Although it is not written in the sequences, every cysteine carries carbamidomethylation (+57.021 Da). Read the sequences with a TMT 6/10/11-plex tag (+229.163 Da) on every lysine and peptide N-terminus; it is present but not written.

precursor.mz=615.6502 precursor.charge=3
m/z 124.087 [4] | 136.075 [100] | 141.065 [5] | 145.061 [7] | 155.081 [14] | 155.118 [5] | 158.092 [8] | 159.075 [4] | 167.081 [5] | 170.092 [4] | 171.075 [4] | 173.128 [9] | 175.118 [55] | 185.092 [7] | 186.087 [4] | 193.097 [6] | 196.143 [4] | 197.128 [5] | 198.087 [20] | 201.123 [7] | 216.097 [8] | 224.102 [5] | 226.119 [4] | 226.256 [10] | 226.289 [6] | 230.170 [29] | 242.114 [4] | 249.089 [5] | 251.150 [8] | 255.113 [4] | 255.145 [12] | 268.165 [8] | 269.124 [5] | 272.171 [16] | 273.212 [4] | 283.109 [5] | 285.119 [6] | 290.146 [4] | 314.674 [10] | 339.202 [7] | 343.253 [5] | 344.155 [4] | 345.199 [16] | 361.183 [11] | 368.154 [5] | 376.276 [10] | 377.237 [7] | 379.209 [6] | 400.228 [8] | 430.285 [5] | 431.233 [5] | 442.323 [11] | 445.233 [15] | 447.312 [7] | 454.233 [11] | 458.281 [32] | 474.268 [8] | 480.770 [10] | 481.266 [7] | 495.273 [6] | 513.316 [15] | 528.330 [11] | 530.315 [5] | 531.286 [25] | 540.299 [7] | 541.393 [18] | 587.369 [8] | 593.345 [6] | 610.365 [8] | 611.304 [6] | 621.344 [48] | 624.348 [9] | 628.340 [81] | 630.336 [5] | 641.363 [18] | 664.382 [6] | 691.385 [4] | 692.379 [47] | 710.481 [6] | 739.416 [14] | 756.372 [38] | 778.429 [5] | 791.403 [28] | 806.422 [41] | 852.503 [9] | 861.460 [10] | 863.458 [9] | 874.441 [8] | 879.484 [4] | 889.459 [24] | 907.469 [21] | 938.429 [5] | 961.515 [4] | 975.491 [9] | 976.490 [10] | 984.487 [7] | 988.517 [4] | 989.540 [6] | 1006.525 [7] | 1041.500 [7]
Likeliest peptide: FYTDLN(deam)GYQIQPR
Match confidence: 0.98
Error: -1.1 ppm; Bond coverage: 11 of 12; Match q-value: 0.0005; Protein's organism: Homo sapiens; Measured neutral mass: 1843.929 Da; Order not fixed by the main ion series: T3-D4
What each peak is: 136.075 [imm Y], 158.092 [y1-NH3], 175.118 [y1], 230.170 [whole tag], 255.145 [y2-NH3], 272.171 [y2], 339.202 [internal-IQP], 377.237 [b1], 400.228 [y3], 431.233 [y7^2+], 513.316 [y4], 540.299 [b2], 624.348 [y5-NH3], 641.363 [y5], 756.372 [b4], 861.460 [y7], 976.490 [y8], 984.487 [b6], 1041.500 [b7]

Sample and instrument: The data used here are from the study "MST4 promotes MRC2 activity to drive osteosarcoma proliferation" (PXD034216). The biological material was derived from Homo sapiens. Cell pellets lysed in SDT buffer, FASP trypsin digestion, TMT 6-plex labelling, high-pH reverse-phase fractionation, nanoLC C18 separation, Orbitrap data-dependent top10 HCD acquisition in positive mode. Sample details: strain: SaOS-2; material: osteosarcoma cells; tmt mix: MST4 overexpression and empty vector control, three replicates each. Digestion: trypsin. These are HCD spectra acquired on Orbitrap Fusion.